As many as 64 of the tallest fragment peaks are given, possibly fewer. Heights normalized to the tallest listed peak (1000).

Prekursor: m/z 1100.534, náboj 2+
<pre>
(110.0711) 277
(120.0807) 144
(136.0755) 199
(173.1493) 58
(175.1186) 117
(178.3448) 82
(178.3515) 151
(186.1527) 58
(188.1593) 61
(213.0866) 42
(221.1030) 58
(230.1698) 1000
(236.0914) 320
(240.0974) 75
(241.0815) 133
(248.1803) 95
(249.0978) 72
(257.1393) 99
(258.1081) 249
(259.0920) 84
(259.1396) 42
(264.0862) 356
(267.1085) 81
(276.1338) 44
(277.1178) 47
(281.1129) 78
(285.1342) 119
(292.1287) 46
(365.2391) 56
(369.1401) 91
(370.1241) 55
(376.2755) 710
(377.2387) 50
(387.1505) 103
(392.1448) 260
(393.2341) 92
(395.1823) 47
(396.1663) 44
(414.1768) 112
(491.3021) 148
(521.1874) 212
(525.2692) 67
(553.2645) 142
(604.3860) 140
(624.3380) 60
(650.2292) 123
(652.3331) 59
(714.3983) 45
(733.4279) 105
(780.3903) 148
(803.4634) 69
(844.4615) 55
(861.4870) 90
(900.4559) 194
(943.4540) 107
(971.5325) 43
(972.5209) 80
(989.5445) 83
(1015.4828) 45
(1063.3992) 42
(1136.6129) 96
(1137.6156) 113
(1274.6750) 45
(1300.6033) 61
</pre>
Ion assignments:
ion	m/z
imm(F)	120.08
imm(Y)	136.08
y1+	175.12
cleaved tag	230.17
y2-NH3+	259.14
a1+	365.24
b1+	393.23
a2+	525.27
b2+	553.26
a3+	624.34
b3+	652.33
b4+	780.39
y8+	900.46
b5+	943.45
y9+	1015.48
b8+	1300.60
Call: (tmt)-YC(cam)VQYLEDVGSFAYTR
Assignment confidence: almost certain, 99%
Chemical formula: C97[13C]4H147N22[15N]O30S | Monoisotopic mass: 2199.0509 Da | Share of listed intensity explained: 31% | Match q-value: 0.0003 | Source protein: Geranylgeranyl pyrophosphate synthase (Ggps1, Q9WTN0) | Organism: Mus musculus

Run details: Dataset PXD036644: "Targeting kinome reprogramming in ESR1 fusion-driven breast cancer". Species listed for the study: Homo sapiens and Mus musculus. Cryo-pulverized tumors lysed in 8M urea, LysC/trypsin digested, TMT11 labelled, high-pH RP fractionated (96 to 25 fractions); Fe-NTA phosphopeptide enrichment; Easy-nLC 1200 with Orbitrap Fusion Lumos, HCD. Enzymatic digestion was performed using trypsin. Acquired with HCD fragmentation.